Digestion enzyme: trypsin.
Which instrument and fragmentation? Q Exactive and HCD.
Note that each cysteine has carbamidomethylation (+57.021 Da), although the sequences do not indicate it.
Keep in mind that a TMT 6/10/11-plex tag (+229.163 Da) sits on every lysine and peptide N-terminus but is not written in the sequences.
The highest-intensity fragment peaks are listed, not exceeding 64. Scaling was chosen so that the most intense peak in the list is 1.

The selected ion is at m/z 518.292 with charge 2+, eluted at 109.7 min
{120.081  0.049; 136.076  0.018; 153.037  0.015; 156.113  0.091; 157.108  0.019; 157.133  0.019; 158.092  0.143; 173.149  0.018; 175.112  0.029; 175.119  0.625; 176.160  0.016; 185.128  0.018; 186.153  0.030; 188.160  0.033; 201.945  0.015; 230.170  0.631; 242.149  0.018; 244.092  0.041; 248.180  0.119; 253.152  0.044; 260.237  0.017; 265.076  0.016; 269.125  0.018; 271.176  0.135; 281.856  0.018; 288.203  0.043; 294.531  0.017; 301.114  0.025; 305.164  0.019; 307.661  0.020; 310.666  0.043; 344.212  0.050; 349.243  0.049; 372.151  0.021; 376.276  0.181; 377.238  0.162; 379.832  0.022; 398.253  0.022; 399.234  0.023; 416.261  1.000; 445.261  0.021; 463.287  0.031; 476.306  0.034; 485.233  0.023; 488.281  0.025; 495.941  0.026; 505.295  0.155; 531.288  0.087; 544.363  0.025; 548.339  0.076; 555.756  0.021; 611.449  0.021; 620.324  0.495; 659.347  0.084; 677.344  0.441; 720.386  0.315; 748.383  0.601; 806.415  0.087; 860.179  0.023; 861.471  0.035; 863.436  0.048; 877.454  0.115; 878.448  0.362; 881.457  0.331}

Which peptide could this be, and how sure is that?
  FQDGAIR | 0.99

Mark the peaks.
  175.119 y1
  288.203 y2
  416.261 y4
  531.288 y5
  659.347 y6
  377.238 b1
  505.295 b2
  620.324 b3
  677.344 b4
  748.383 b5
  861.471 b6
  157.108 y1-H2O
  158.092 y1-NH3
  271.176 y2-NH3
  398.253 y4-H2O
  399.234 y4-NH3
  349.243 a1
  720.386 a5
  157.133 int AI-CO
  185.128 int AI
  242.149 int GAI
  244.092 int QD
  301.114 int QDG
  372.151 int QDGA
  120.081 imm(F)
  230.170 intact tag

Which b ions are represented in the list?
b1, b2, b3, b4, b5 and b6.

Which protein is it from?
Nucleolar protein 6 (NOL6, Q9H6R4), residues 592 to 598.

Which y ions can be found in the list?
y1, y2, y4, y5 and y6.